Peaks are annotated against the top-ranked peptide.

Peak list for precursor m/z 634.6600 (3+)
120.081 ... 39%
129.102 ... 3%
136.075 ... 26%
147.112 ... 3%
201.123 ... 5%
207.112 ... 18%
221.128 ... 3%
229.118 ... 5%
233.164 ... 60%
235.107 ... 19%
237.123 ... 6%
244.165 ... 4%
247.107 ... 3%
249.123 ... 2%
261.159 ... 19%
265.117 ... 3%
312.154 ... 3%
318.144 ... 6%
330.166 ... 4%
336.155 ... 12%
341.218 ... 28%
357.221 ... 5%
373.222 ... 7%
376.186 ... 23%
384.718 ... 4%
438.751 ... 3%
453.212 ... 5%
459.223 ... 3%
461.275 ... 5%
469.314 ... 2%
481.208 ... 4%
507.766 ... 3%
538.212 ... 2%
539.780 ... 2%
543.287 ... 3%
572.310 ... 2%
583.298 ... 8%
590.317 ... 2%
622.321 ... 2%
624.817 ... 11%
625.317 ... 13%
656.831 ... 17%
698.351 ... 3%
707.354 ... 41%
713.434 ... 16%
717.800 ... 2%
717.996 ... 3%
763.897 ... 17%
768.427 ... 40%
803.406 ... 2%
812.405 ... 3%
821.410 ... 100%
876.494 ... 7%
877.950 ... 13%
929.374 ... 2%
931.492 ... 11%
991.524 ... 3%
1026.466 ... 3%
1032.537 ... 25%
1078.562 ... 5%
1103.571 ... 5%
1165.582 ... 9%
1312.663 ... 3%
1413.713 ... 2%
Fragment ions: imm. F 120.081, y1-H2O 129.102, imm. Y 136.075, y1 147.112, int LD-CO 201.123, int FS-CO 207.112, int TF-CO 221.128, int LD 229.118, a2 233.164, int FS 235.107, y2 244.165, int TF 249.123, b2 261.159, int DIT-H2O 312.154, int TFS-H2O 318.144, int DIT 330.166, int TFS 336.155, y3 341.218, y6++ 357.221, int PFK 373.222, b3 376.186, y7++ 438.751, y4 469.314, y9++ 539.780, b5-H2O 572.310, y10++ 583.298, b5 590.317, y11++ 656.831, y12-H2O++ 698.351, y12++ 707.354, y6 713.434, y13++ 763.897, y14-H2O++ 812.405, y14++ 821.410, y7 876.494, y15++ 877.950, y8 991.524, b9 1026.466, y9 1078.562, y10 1165.582, y11 1312.663, y12 1413.713
Candidates:
#1 FLDITFSSDYPFKPPK (99%)
Mass error: -1.5 ppm | Share of listed intensity explained: 78% | Backbone bonds with an ion: 14 of 15 | From protein: Ubiquitin-conjugating enzyme E2 E3 (UBE2E3, Q969T4) | Location: 111-126 | Taxon: Homo sapiens | Order taken from the database: P11-F12

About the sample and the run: The sample is from Homo sapiens. The data were collected using HCD fragmentation.